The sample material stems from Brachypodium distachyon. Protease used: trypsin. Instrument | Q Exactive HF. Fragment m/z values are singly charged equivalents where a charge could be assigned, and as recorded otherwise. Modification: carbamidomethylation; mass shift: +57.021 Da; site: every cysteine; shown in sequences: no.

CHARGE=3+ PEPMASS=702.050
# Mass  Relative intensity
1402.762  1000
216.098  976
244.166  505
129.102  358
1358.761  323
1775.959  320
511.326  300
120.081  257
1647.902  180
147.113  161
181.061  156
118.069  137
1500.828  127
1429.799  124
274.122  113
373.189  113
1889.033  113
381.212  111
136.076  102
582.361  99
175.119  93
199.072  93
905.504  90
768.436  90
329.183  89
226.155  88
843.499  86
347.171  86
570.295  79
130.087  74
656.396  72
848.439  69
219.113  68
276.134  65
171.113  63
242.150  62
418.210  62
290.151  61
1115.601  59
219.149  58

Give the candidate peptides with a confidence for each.
SQIGAFAAPDKIHWAPGLPK - confident, 99%

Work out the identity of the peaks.
120.081 is immonium F | 129.102 is y1-18 | 130.087 is y1-17 | 147.113 is y1 | 171.113 is IG internal | 199.072 is b2-17 | 216.098 is b2 | 219.113 is AF internal | 226.155 is y2-18 | 242.150 is QI internal | 244.166 is y2 | 276.134 is GAF internal | 290.151 is AFA internal | 329.183 is b3 | 347.171 is GAFA internal | 511.326 is y5 | 582.361 is y6 | 768.436 is y7 | 905.504 is y8 | 1358.761 is y12 | 1429.799 is y13 | 1500.828 is y14 | 1647.902 is y15 | 1775.959 is y17 | 1889.033 is y18

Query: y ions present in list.
y1, y2, y5, y6, y7, y8, y12, y13, y14, y15, y17 and y18.

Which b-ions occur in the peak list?
b2 and b3.

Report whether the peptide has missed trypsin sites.
Cleavage was missed after K11, for a total of 1.

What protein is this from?
Acetyl-coenzyme A synthetase (LOC100827025, A0A0Q3H2T2), residues 676 to 695.